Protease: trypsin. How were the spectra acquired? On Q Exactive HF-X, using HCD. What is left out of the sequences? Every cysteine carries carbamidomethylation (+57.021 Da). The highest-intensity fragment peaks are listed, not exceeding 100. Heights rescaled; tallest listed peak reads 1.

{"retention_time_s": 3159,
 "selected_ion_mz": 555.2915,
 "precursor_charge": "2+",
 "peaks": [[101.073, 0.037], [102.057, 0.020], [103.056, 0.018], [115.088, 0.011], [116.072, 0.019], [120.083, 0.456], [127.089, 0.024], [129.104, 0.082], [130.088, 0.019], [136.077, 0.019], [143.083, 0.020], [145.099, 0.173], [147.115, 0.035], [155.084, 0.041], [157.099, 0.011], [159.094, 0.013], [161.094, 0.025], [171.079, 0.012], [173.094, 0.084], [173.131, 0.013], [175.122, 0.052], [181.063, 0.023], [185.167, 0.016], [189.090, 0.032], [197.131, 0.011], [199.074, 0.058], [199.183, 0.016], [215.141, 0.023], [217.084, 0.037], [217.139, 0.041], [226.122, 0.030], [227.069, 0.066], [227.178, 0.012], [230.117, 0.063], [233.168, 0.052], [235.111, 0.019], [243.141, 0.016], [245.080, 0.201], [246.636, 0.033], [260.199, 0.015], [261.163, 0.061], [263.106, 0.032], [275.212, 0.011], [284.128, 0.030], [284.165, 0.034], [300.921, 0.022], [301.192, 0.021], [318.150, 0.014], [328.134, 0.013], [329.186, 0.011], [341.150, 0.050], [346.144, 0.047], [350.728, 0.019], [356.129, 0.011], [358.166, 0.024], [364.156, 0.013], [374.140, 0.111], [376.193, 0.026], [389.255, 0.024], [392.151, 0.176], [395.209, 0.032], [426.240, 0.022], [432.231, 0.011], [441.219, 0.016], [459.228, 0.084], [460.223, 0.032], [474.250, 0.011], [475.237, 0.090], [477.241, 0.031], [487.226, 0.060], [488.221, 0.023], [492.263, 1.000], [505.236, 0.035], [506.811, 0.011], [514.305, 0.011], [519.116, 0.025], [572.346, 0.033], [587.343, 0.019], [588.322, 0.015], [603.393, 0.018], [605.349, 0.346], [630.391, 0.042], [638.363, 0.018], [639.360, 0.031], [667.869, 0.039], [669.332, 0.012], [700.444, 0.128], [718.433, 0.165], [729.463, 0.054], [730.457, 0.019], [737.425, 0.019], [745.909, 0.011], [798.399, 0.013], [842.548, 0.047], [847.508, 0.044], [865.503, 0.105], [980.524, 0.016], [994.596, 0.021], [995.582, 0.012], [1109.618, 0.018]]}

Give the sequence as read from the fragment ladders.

For precursor m/z 555.2915 and charge 2+: neutral mass 1108.568 Da.

Take water plus a proton (19.018) as the start and read the y series from the C-terminus:
y1 175.122: +156.104 = R
y3 395.209: +220.087 = a gap that could be G + Y
y4 492.263: +97.054 = P
y5 605.349: +113.086 = L/I
y6 718.433: +113.084 = L/I
y7 865.503: +147.070 = F
y8 980.524: +115.021 = D
Taking the last y ion from MH+ leaves 129.05 = E

b ions: N-terminus first, starting mass one proton (1.007):
b2 245.080: +244.073 = a gap that could be D + E, or M(+15.99) + P
b3 392.151: +147.071 = F
b4 505.236: +113.085 = L/I

So far the sequence reads EDFLLP[220.087 Da]R, with masses in place of the unread parts. L stands for leucine or isoleucine, which have the same mass.

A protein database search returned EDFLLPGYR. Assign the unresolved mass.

The gap of 220.087 is GY, calculated 220.085.
Its calculated mass is 1108.555 Da, and the precursor gives 1108.568.

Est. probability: 0.95
Annotation:
102.057 → a1
120.083 → F immonium
127.089 → internal PG-CO
136.077 → Y immonium
155.084 → internal PG
175.122 → y1
199.183 → internal LL-CO
217.084 → a2
227.069 → b2-H2O
227.178 → internal LL
233.168 → internal FL-CO
235.111 → internal DF-CO
245.080 → b2
246.636 → y4^2
261.163 → internal FL
263.106 → internal DF
318.150 → internal PGY
364.156 → a3
374.140 → b3-H2O
376.193 → internal DFL
392.151 → b3
395.209 → y3
474.250 → y4-H2O
475.237 → y4-NH3
477.241 → a4
487.226 → b4-H2O
492.263 → y4
505.236 → b4
588.322 → y5-NH3
605.349 → y5
718.433 → y6
865.503 → y7
980.524 → y8